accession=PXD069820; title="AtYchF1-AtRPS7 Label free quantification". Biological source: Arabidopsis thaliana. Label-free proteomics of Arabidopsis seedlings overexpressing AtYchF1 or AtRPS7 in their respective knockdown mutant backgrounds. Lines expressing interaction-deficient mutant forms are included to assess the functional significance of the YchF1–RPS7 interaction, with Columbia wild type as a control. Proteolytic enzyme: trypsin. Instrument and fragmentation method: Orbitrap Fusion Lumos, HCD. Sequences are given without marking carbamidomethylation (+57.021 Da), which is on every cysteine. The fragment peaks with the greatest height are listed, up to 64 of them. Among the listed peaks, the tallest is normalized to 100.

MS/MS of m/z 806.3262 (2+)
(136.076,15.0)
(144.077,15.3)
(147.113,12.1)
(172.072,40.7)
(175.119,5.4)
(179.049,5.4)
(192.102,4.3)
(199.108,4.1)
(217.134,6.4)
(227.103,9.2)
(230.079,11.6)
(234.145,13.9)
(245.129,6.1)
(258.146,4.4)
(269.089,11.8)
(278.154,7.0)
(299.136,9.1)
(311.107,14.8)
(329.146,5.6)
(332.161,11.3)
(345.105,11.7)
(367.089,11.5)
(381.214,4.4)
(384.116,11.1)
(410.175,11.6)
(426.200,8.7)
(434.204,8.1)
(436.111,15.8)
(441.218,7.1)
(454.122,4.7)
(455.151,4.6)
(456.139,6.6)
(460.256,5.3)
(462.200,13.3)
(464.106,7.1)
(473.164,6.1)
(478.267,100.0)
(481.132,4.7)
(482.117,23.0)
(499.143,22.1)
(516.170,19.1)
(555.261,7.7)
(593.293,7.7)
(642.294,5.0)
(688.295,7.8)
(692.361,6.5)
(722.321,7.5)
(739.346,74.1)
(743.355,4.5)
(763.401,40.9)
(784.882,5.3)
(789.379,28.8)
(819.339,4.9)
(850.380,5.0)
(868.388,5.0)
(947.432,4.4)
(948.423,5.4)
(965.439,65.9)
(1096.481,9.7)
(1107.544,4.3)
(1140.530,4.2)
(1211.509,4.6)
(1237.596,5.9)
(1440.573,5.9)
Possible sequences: {"(carb)-QNDDMPEPSNYMK": 0.90}
Formula: C65H98N18O26S2; Monoisotopic mass: 1610.6341 Da; Intensity explained: 51%; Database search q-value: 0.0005
Peaks accounted for:
- 739.346: y6
- 965.439: y8
- 172.072: b1
- 499.143: b4-NH3
- 516.170: b4
- 144.077: a1
- 136.076: immonium Y
- 462.200: PSNY internal
- 147.113: y1
- 269.089: b2-NH3
- 345.105: NDD internal
- 230.079: ND internal
- 384.116: b3-NH3
- 1096.481: y9
- 227.103: PE internal
- 299.136: PSN internal
- 688.295: PEPSNY internal
- 555.261: y4
- 722.321: y6-NH3
- 441.218: y3
- 278.154: y2
- 1440.573: y12
- 948.423: y8-NH3
- 868.388: y7
- 642.294: y5
- 850.380: y7-H2O
- 1211.509: y10
- 947.432: y8-H2O
- 199.108: PE-CO internal